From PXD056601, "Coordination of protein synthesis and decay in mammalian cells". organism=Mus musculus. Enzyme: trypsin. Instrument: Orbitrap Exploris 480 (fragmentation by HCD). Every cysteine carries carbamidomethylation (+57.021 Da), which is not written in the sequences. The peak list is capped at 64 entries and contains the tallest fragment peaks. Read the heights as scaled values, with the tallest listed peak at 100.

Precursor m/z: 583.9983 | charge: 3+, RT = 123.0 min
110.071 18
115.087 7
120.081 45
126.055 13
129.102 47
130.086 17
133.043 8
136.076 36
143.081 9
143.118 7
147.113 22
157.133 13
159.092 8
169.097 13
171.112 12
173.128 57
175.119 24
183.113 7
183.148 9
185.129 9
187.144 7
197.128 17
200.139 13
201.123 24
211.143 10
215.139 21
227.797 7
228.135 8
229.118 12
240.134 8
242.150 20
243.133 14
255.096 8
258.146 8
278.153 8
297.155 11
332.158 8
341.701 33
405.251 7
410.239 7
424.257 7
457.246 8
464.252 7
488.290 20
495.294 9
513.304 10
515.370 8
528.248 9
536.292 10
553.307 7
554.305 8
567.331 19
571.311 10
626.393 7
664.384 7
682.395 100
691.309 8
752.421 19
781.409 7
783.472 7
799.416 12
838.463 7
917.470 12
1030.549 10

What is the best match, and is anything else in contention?
LGSIAEIDLGVPPPIMK
Probability: 99%

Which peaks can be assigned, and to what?
129.102 is y1-H2O; 130.086 is y1-NH3; 143.118 is a2; 147.113 is y1; 171.112 is b2; 240.134 is b3-H2O; 258.146 is b3; 278.153 is y2; 341.701 is y6++; 405.251 is int. PPPI; 424.257 is b5-H2O; 488.290 is y4; 536.292 is int. PPPIM; 571.311 is b6; 682.395 is y6; 781.409 is b8-H2O; 799.416 is b8

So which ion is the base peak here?
m/z 682.395 corresponds to y6, i.e. the last 6 residues (PPPIMK), charge 1+.

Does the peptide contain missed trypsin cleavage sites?
No, none.

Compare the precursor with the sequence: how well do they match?
Calculated m/z: 583.9988; error: -0.9 ppm.